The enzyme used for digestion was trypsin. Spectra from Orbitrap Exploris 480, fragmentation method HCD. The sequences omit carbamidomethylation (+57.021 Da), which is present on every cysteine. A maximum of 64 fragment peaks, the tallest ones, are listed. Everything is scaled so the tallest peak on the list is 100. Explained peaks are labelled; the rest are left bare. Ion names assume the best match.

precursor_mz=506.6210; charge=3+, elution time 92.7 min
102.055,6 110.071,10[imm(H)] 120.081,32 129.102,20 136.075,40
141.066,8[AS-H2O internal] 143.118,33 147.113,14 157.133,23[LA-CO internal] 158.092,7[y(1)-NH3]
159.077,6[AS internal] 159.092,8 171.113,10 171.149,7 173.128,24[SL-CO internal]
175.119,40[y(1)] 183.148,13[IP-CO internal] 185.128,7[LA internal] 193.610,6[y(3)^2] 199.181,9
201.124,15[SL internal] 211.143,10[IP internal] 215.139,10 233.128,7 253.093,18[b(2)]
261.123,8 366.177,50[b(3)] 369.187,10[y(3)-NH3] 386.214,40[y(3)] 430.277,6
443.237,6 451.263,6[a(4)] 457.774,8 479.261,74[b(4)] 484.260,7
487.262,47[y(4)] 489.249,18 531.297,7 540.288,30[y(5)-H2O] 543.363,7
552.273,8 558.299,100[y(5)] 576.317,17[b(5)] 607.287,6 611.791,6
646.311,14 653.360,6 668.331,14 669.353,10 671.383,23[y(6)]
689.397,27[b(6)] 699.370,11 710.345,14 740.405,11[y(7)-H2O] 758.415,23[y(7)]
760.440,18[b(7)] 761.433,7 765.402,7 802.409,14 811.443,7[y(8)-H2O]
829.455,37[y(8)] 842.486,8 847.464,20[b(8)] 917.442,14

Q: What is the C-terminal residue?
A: R = arginine.

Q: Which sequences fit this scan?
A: DHLIPLASLATPNR
How sure: 99%

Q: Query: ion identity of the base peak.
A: That's y(5) at m/z 558.299, in other words the last 5 residues (ATPNR), charge 1+.